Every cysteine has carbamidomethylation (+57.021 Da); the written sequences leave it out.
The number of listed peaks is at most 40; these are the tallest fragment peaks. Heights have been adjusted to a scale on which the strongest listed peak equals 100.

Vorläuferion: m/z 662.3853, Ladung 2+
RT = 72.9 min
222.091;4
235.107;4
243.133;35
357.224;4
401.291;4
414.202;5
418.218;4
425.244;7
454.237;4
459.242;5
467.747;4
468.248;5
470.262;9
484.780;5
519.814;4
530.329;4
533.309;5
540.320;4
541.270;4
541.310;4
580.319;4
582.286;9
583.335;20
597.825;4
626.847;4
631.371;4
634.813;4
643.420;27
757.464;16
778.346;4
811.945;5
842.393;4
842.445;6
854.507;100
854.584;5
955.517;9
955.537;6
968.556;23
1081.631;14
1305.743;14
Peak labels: y(7) at 854.51 | y(10) at 1081.63 | b(2) at 243.13 | b(5) at 470.26 | b(11)-H2O++ at 580.32
Proposed sequence: EIVAGLTLHDKK
Est. probability: 0.90
Competing matches: none
Mods: none; Formula: C59H102N16O18; Monoisotopic mass: 1322.7558 Da; Precursor error: +0.2 ppm; Intensity explained: 40%; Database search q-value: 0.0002; Neutral mass: 1322.756 Da

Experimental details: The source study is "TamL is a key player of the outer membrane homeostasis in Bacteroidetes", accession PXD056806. The origin of the sample is Flavobacterium johnsoniae. The sample: medium: CYE medium. Digestion: trypsin. Instrument used: timsTOF Pro.